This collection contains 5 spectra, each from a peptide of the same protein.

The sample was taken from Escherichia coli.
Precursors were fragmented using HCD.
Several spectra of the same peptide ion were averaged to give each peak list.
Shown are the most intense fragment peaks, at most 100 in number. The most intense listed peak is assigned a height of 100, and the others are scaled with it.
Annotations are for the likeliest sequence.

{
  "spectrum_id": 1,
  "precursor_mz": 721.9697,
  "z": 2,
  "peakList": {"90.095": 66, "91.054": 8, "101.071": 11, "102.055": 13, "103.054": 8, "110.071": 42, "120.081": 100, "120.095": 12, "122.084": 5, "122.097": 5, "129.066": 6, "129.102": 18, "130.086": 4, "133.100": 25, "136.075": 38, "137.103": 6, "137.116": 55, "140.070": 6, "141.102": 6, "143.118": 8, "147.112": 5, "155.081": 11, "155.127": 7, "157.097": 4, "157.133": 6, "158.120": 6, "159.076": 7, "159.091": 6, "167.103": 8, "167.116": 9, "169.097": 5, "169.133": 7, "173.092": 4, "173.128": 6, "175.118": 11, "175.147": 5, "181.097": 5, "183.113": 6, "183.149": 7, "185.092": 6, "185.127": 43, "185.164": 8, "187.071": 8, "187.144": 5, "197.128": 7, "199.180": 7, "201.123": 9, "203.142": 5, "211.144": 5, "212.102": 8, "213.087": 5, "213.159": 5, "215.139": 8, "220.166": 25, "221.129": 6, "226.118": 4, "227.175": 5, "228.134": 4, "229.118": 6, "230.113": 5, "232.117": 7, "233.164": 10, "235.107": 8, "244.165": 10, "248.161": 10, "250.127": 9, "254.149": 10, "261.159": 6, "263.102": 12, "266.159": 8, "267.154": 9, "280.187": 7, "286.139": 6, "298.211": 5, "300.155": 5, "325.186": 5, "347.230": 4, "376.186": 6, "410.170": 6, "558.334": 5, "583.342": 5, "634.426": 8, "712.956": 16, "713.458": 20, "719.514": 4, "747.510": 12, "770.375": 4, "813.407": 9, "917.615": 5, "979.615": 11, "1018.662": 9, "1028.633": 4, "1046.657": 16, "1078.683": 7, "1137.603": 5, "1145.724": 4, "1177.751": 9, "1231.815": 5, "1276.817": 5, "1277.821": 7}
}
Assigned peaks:
102.06 → immonium E
167.12 → y1-H2O
185.13 → y1
298.21 → y2
583.34 → y5
634.43 → b6
712.96 → p-H2O²⁺
713.46 → p-NH3²⁺
719.51 → a7
747.51 → b7
917.62 → b9
979.62 → y9
1018.66 → a10
1046.66 → b10
1078.68 → y10
1145.72 → b11
1177.75 → y11
1276.82 → y12
1277.82 → y12 iso1
First choice: R[Label:13C(6)15N(4)]VVVGLLLGEVIR[Label:13C(6)15N(4)]
Est. probability: 0.99

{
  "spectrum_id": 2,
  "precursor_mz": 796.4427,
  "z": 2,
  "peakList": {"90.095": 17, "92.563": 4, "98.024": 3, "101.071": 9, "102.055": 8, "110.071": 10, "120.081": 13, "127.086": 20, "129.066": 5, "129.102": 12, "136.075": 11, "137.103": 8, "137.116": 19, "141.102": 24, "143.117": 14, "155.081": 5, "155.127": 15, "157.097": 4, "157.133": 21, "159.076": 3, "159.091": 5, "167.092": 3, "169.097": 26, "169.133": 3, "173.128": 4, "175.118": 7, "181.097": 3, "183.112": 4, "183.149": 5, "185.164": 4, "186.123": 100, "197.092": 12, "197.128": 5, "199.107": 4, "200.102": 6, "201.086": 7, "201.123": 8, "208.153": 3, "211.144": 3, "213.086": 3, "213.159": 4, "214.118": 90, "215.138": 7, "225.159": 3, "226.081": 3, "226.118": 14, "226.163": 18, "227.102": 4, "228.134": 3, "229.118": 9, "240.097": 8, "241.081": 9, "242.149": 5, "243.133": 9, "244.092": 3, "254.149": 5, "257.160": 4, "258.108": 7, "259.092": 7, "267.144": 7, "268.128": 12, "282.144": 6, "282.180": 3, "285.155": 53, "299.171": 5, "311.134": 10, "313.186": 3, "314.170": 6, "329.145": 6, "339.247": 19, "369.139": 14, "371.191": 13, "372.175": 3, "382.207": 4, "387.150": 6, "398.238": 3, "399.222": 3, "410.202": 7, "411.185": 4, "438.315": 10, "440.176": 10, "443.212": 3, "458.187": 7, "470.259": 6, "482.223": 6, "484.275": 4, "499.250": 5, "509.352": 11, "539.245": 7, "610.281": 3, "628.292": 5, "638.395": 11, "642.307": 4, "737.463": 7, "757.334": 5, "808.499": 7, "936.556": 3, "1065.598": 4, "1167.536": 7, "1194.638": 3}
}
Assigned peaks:
101.07 → immonium Q
102.06 → immonium E
137.12 → y1-H2O
155.13 → y1
186.12 → a2
197.09 → b2-NH3
208.15 → y2-H2O
214.12 → b2
226.16 → y2
257.16 → a3
267.14 → b3-H2O
268.13 → b3-NH3
285.16 → b3
299.17 → internal-QAV
311.13 → internal-EQA-H2O
314.17 → internal-ALE
329.15 → internal-EQA
339.25 → y3
369.14 → internal-EEQ-H2O
371.19 → internal-AVEA
372.18 → internal-LEE
387.15 → internal-EEQ
398.24 → b4
399.22 → internal-VEAV
438.32 → y4
443.21 → internal-ALEE
458.19 → internal-EEQA
509.35 → y5
638.40 → y6
737.46 → y7
808.50 → y8
936.56 → y9
1065.60 → y10
1194.64 → y11
First choice: NVALEEQAVEAVLAK[Label:13C(6)15N(2)]
Est. probability: 0.99

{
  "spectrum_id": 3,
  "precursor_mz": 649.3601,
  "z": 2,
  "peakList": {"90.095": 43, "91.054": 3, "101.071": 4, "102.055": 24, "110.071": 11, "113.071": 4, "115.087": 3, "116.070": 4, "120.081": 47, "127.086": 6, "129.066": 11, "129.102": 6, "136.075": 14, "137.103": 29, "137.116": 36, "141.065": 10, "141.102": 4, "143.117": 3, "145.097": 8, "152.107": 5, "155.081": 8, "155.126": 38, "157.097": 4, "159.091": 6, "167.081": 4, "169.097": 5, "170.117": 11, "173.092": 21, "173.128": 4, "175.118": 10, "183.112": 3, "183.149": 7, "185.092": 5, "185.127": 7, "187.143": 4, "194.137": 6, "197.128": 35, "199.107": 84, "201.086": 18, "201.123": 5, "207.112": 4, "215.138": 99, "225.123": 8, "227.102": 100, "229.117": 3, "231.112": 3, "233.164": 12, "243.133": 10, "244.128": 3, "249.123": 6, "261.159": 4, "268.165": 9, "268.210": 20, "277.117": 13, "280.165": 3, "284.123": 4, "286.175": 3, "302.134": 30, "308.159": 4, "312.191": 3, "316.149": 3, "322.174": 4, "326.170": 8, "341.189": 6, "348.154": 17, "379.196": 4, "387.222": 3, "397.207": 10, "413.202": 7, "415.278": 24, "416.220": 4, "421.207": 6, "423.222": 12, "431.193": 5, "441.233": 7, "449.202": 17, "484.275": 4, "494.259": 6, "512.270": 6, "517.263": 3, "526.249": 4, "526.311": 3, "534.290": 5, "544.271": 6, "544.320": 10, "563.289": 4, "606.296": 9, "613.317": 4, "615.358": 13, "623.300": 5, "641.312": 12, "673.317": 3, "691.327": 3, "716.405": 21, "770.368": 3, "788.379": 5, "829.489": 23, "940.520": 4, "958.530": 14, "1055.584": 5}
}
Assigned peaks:
102.06 → a1
120.08 → immonium F
137.12 → y1-H2O
155.13 → y1
215.14 → a2
225.12 → b2-H2O
243.13 → b2
268.17 → internal-LTA-H2O
268.21 → y2
284.12 → internal-TAE-H2O
286.18 → internal-LTA
302.13 → internal-TAE
312.19 → a3
322.17 → b3-H2O
348.15 → internal-AEF
415.28 → y3
441.23 → internal-PELT
449.20 → internal-TAEF
512.27 → internal-PELTA
526.31 → y4-H2O
544.32 → y4
615.36 → y5
641.31 → internal-PELTAE
716.41 → y6
829.49 → y7
940.52 → y8-H2O
958.53 → y8
1055.58 → y9
First choice: ELPELTAEFIK[Label:13C(6)15N(2)]
Est. probability: 0.99

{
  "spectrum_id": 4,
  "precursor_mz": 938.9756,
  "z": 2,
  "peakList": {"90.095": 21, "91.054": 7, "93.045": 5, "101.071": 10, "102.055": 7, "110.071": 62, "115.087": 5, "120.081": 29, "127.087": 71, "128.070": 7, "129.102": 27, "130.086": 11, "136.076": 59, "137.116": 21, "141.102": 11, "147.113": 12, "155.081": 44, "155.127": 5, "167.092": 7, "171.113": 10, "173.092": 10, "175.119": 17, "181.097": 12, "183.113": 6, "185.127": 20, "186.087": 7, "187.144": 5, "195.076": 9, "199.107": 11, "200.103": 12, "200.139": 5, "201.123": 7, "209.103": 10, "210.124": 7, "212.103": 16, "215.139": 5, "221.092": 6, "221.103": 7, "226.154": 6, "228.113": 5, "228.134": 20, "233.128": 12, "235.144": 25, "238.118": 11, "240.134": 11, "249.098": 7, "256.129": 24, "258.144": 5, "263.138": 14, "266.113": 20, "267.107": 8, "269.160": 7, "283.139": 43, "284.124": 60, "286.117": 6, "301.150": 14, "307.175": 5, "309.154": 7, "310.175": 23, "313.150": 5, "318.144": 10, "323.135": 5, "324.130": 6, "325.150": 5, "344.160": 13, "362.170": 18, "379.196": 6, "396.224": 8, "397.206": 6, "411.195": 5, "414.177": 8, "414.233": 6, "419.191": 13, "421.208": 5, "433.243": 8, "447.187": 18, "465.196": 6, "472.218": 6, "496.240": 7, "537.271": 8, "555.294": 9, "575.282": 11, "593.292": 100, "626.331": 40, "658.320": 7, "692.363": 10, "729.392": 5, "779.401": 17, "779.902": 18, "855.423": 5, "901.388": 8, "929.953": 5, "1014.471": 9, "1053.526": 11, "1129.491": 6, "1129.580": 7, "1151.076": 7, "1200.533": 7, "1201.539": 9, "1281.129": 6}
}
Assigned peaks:
102.06 → a1
129.10 → y1-H2O
130.09 → y1-NH3
136.08 → immonium Y
147.11 → y1
200.10 → internal-AGA
283.14 → b2-H2O
284.12 → b2-NH3
301.15 → b2
310.18 → y2
344.16 → internal-PTY-H2O
362.17 → internal-PTY
396.22 → b3-H2O
397.21 → b3-NH3
414.23 → b3
421.21 → y3-H2O
447.19 → internal-PGEY
496.24 → y4
575.28 → y5-H2O
593.29 → y5
692.36 → y6
779.90 → y15-H2O²⁺
855.42 → y7
1053.53 → y9
First choice: EK[Carbamyl]INPAGAPTYVPGEYK
Est. probability: 0.98

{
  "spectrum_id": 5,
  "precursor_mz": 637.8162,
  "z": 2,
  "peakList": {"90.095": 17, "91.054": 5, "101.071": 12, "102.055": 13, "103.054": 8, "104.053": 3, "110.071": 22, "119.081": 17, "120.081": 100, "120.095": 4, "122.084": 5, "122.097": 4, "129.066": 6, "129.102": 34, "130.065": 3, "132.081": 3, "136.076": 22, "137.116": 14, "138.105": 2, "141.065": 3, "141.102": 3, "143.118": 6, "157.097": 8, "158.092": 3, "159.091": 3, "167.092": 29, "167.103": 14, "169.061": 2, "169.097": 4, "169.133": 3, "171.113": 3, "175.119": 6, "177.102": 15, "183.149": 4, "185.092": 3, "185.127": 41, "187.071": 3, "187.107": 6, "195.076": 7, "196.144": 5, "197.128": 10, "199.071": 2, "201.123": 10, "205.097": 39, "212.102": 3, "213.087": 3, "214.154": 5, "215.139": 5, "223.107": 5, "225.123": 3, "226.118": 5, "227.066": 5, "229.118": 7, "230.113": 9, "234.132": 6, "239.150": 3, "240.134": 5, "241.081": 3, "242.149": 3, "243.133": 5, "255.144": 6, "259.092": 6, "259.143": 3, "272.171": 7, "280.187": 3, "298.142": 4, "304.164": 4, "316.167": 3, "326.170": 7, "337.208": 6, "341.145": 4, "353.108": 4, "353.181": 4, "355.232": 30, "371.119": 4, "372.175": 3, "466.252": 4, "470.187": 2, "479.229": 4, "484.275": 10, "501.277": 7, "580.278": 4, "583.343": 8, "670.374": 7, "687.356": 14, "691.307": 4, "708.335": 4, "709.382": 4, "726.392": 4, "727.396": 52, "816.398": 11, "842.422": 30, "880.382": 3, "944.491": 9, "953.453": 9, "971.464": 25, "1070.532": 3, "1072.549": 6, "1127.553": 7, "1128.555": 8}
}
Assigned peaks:
102.06 → immonium E
120.08 → immonium F
129.10 → internal-GV-CO
143.12 → internal-GL-CO
157.10 → internal-GV
169.06 → internal-EG-H2O
169.10 → internal-SV-H2O
171.11 → internal-GL
177.10 → a2
185.13 → y1
187.07 → internal-EG
187.11 → internal-SV
201.12 → internal-VE-CO
205.10 → b2
229.12 → internal-VE
304.16 → b3
355.23 → y3
484.28 → y4
583.34 → y5
670.37 → y6
709.38 → y7-H2O
727.40 → y7
842.42 → y8
953.45 → y9-H2O
971.46 → y9
1070.53 → y10
1127.55 → y11
1128.56 → y11 iso1
First choice: FGVEDGSVEGLR[Label:13C(6)15N(4)]
Est. probability: 0.99

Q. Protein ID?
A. Trigger factor (tig, P0A850).

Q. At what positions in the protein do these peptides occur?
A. EKINPAGAPTYVPGEYK (82-98), ELPELTAEFIK (244-254), FGVEDGSVEGLR (256-267), RVVVGLLLGEVIR (344-356), NVALEEQAVEAVLAK (400-414).

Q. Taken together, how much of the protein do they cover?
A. covered=68; length=432 residues; coverage=16%